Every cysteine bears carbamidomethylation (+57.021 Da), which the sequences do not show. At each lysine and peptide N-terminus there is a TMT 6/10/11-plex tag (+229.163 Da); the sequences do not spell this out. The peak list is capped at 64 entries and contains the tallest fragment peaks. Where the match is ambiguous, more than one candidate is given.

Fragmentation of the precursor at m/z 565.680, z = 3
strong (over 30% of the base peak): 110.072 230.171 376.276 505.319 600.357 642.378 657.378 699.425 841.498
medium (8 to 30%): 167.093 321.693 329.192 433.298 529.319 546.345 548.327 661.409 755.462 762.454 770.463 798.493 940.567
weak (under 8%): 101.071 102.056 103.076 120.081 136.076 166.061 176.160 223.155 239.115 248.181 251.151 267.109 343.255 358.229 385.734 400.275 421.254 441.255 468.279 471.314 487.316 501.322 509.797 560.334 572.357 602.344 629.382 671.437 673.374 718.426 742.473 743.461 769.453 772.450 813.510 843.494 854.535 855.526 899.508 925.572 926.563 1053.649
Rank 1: LGEQIAVIHEK
Reliability: confident, 99%
Not ruled out: none
Formula: C71[13C]8H133N17[15N]2O21 | Bonds covered: 10 of 10 | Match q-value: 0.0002
Matched peaks: 101.07: Q immonium, 102.06: E immonium, 110.07: H immonium, 223.16: internal IH-CO, 230.17: tag ion, 239.12: internal HE-CO, 251.15: internal IH, 267.11: internal HE, 321.69: y3++, 343.26: b1+, 376.28: y1+, 400.28: b2+, 421.25: internal AVIH, 501.32: a3+, 505.32: y2+, 529.32: b3+, 629.38: a4+, 642.38: y3+, 657.38: b4+, 755.46: y4+, 770.46: b5+, 841.50: b6+, 854.54: y5+, 925.57: y6+, 940.57: b7+, 1053.65: b8+
Apparently also in the isolation window: QLEVVHTLDGK (3+, m/z 566.34): 433.30: y2+, 471.31: b2+, 548.33: y3+, 600.36: b3+, 661.41: y4+, 699.43: b4+, 762.45: y5+, 798.49: b5+

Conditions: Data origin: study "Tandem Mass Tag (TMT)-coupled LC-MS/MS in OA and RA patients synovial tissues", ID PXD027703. Derived from Homo sapiens. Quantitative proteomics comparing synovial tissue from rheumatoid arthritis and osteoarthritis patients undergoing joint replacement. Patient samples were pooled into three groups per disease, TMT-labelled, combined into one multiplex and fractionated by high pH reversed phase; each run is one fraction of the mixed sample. Sample conditions: run type: fraction series; material: synovial tissue; mixed groups: rheumatoid arthritis pools and osteoarthritis pools; extract: high pH reversed-phase peptide fraction. The digesting enzyme was trypsin. Spectra were acquired by HCD fragmentation; the instrument was Q Exactive.